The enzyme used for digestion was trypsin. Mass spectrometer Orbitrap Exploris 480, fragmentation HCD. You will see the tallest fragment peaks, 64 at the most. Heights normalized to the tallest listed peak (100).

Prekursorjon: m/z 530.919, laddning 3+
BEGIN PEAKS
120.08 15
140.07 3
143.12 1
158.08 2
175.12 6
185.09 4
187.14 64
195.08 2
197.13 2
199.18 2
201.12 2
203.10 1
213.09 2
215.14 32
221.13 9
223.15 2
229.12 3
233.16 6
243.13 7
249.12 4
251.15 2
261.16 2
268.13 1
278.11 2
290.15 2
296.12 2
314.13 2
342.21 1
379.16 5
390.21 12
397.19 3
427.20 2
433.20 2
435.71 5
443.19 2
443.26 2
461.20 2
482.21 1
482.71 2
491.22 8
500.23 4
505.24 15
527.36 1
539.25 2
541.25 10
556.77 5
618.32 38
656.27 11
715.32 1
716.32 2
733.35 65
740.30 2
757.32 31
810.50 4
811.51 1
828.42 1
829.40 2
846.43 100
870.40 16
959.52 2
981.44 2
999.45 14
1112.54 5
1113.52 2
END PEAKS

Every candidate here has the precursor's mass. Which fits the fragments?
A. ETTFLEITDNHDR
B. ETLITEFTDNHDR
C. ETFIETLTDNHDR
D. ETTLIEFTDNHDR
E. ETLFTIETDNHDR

The answer is ETTFLEITDNHDR, option A.

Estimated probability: 0.99
Ions assigned: [(175.12, "y1"), (290.15, "y2"), (427.20, "y3"), (541.25, "y4"), (656.27, "y5"), (757.32, "y6"), (379.16, "y6 2+"), (870.40, "y7"), (435.71, "y7 2+"), (999.45, "y8"), (500.23, "y8 2+"), (1112.54, "y9"), (556.77, "y9 2+"), (981.44, "y8-H2O"), (491.22, "y8-H2O 2+"), (213.09, "b2-H2O"), (314.13, "b3-H2O"), (461.20, "b4-H2O"), (203.10, "a2"), (120.08, "Imm-F")]
Further peaks fit a co-eluting peptide: TLLDIDNTR (2+), giving b2 215.14, y3 390.21, y4 505.24, y5 618.32, y6 733.35, y7 846.43, y8 959.52